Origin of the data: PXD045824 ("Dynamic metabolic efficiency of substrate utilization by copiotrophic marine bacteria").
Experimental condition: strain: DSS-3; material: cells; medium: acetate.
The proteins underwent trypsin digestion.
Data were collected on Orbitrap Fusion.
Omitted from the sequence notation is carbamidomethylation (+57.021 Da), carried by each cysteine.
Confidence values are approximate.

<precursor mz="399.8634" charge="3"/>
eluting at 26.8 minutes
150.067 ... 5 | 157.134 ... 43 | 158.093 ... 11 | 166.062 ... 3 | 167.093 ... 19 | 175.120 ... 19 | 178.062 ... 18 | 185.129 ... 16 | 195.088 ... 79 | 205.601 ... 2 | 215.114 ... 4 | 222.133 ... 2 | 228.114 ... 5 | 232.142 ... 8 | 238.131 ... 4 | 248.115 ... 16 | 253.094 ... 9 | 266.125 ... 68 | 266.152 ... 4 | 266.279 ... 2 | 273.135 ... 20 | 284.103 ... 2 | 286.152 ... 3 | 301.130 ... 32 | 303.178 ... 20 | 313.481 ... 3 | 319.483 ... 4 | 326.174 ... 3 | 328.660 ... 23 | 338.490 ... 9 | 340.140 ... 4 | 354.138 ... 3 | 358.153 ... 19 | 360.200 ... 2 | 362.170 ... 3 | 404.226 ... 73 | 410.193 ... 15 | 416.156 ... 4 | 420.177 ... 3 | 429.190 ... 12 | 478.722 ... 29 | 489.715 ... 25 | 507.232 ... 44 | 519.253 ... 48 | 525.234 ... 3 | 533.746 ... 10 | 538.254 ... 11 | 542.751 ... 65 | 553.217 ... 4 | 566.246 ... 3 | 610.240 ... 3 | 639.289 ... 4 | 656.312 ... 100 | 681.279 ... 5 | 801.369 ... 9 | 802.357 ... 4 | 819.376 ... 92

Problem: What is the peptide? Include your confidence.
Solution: LAGHYHDTAGR
ID confidence: very high, 99%

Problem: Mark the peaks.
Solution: 157.134: a2, 158.093: y1-NH3, 167.093: int. GH-CO, 175.120: y1, 185.129: b2, 195.088: int. GH, 215.114: y2-NH3, 232.142: y2, 253.094: int. HD, 266.125: int. AGH, 273.135: int. HY-CO, 286.152: y3-NH3, 301.130: int. HY, 303.178: y3, 319.483: y8^3, 328.660: y6^2, 338.490: y9^3, 358.153: int. GHY, 362.170: y10^3, 404.226: y4, 410.193: y7^2, 416.156: int. YHD, 429.190: int. AGHY, 478.722: y8^2, 507.232: y9^2, 519.253: y5, 533.746: y10-H2O^2, 542.751: y10^2, 553.217: int. HYHD, 639.289: y6-NH3, 656.312: y6, 801.369: y7-H2O, 802.357: y7-NH3, 819.376: y7